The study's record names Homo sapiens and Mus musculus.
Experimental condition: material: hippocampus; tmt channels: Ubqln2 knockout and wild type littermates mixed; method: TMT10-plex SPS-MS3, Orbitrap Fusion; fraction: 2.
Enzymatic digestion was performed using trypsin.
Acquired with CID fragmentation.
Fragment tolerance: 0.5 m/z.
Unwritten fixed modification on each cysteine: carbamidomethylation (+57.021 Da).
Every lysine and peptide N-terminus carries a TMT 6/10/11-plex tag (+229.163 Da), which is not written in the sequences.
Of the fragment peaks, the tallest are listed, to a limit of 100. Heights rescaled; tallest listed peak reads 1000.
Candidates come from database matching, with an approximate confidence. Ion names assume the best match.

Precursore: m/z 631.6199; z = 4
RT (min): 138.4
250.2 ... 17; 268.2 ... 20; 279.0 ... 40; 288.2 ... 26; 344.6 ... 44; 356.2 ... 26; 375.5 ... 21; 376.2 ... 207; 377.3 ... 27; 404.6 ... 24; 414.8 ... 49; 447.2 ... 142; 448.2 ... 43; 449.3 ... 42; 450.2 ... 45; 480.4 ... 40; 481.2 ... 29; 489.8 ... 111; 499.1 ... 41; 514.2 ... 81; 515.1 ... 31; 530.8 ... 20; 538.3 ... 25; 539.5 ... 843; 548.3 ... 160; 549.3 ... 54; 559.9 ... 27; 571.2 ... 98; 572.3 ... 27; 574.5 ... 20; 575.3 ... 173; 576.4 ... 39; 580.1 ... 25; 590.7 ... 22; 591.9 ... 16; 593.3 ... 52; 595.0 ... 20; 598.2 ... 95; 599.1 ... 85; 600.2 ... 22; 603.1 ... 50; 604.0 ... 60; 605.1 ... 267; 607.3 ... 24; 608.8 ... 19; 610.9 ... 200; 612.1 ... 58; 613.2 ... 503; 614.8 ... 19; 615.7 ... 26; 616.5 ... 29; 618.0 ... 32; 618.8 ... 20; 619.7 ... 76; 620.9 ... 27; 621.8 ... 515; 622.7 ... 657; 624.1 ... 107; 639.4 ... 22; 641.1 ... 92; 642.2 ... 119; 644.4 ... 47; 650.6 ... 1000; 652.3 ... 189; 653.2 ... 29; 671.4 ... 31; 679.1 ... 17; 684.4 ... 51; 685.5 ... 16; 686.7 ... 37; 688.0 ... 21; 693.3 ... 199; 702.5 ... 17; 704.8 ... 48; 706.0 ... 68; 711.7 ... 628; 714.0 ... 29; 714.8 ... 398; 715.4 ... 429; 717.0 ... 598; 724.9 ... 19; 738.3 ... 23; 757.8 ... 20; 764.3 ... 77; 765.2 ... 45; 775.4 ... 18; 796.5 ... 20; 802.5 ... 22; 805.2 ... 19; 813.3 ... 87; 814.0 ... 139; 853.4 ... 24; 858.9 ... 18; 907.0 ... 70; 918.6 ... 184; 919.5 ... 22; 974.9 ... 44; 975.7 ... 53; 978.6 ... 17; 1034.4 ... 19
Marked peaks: y1 (376.2); y1 13C (377.3); y2 (447.2); y2 13C (448.2); b9(2+) (548.3); y3 (575.3); y3 13C (576.4); b4 (598.2); y10(2+) (610.9); b10(2+) (624.1); y11(2+) (639.4); b11(2+) (652.3); y4-NH3 (671.4); b5-H2O (693.3); y12(2+) (714.8); b15(2+) (813.3); y16(2+) (907.0); b17(2+) (918.6)
Plausible peptides:
  SPALLPSTVEGPPGAPLLQAK and a sodium ion in place of a proton (+21.982 Da), position not fixed by the fragments	90%
Protein match: 182 kDa tankyrase-1-binding protein (Tnks1bp1, P58871)
Location: 568-588
Protein's organism: Mus musculus
Observed mass: 2522.450 Da